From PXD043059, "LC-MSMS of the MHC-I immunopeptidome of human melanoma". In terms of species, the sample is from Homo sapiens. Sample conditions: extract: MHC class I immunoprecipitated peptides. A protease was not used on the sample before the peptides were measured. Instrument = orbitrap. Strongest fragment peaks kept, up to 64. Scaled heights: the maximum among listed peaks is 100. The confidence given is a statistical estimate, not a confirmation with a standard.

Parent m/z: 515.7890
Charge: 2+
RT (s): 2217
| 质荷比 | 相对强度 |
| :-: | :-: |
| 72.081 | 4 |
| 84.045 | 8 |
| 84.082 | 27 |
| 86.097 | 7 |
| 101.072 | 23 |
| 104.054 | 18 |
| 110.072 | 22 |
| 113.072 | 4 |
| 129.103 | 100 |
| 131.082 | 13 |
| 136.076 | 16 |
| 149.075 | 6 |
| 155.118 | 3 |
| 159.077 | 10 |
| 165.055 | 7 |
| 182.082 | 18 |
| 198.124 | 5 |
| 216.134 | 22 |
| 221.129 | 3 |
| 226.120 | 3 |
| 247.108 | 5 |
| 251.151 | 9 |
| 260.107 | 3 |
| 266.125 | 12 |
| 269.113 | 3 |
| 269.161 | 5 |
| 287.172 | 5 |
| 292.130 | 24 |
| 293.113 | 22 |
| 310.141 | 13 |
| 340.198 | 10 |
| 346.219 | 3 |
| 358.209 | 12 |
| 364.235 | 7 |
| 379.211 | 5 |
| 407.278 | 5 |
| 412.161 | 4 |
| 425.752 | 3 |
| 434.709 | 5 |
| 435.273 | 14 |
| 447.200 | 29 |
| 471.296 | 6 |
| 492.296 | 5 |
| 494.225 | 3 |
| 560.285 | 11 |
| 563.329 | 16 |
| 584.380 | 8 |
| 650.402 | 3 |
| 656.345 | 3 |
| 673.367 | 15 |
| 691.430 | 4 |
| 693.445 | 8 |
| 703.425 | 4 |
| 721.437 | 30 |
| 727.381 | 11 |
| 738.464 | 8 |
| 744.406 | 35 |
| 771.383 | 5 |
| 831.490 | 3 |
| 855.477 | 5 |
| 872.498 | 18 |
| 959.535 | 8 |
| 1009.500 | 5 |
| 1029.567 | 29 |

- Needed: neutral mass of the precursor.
  It comes to 1029.563 Da, via (m/z − 1.00728) × 2.

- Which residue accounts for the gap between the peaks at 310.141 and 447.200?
  The observed gap, 137.059, agrees with the residue mass of histidine (H), 137.059.

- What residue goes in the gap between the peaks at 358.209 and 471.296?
  The separation is 113.087, consistent with leucine or isoleucine (L/I) at residue mass 113.084.

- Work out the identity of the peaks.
  182.082 is y1 +Y, 310.141 is y2 +Q, 447.200 is y3 +H, 560.285 is y4 +L, 673.367 is y5 +L, 744.406 is y6 +A, 872.498 is y7 +K, 959.535 is y8 +S, 159.077 is b2 +AS, 287.172 is b3 +K, 358.209 is b4 +A, 471.296 is b5 +L, 584.380 is b6 +L, 721.437 is b7 +H, 292.130 is y2-18, 293.113 is y2-17, 656.345 is y5-17, 727.381 is y6-17, 855.477 is y7-17, 269.161 is b3-18, 340.198 is b4-18, 703.425 is b7-18, 831.490 is b8-18, 131.082 is a2, 693.445 is a7, 198.124 is internal SK-18, 216.134 is internal SK, 251.151 is internal LH, 266.125 is internal HQ, 364.235 is internal LLH, 379.211 is internal LHQ, 435.273 is internal ALLH, 492.296 is internal LLHQ, 84.045 is immonium Q-17, 84.082 is immonium K-17, 86.097 is immonium L/I, 101.072 is immonium Q, 110.072 is immonium H, 136.076 is immonium Y

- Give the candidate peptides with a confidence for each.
  ASKALLHQY
P(correct): 0.99